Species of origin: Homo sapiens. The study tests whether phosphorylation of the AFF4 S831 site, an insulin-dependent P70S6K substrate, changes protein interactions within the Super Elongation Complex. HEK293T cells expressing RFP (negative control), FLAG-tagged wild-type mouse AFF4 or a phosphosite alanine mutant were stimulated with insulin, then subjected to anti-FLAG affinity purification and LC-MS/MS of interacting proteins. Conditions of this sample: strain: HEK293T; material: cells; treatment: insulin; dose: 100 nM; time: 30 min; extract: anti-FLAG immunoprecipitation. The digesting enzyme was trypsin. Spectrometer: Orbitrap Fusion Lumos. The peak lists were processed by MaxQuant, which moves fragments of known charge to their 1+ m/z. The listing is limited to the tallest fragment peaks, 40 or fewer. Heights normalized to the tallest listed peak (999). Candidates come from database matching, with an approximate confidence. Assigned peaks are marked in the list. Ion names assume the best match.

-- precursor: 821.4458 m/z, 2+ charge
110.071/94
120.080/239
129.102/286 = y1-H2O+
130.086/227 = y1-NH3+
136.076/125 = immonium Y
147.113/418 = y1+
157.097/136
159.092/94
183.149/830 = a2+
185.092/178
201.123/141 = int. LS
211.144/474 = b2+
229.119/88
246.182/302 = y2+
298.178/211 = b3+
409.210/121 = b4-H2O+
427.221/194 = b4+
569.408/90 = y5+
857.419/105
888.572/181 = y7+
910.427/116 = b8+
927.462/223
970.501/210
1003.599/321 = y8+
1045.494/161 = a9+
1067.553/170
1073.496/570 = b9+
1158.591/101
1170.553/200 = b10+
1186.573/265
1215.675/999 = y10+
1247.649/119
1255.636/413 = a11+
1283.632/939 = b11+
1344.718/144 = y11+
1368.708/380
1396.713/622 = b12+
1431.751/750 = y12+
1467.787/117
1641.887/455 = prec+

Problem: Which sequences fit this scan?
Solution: PLSEPDDRYPLIVK
Confidence: 99%

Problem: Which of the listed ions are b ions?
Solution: b2, b3, b4, b8, b9, b10, b11 and b12.

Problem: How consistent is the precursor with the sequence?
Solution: Calculated m/z: 821.4460; error: -0.2 ppm.